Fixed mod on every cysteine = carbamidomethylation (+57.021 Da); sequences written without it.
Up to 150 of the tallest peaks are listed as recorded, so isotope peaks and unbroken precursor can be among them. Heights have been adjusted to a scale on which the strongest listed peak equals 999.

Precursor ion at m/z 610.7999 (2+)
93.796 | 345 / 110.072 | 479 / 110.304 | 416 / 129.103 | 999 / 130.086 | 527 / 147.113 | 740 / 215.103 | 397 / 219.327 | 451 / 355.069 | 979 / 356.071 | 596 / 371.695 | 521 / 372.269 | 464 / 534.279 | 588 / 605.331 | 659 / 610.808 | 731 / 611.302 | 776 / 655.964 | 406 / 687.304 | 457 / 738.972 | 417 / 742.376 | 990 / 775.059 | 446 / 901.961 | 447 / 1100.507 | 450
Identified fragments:
  147.11 y_1
  534.28 y_5
  605.33 y_6
  742.38 y_7
  371.70 y_7^2+
  215.10 b_2
  687.30 b_6
  129.10 y_1-H2O
  130.09 y_1-NH3
  110.07 Imm-H
Best match: VDTYHAVNSSK (near certain, 99%)
Modified residues: none
Molecular formula: C52H81N15O19
Calculated mass: 1219.5833 Da
Bond coverage: 5 of 10
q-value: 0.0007
Source protein: Mannosyl-glycoprotein endo-beta-N-acetylglucosaminidase (ANACAC_00137, B0M9G9)
Position in protein: 161-171
Measured neutral mass: 1219.585 Da
Residues the ladder does not order: V1-D2, T3-Y4, V7-S10

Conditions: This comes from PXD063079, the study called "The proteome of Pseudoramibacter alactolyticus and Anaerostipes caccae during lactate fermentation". The study's record names Anaerostipes caccae and Pseudoramibacter alactolyticus. The protease here was trypsin. Tandem mass spectra were obtained on Q Exactive by means of HCD fragmentation.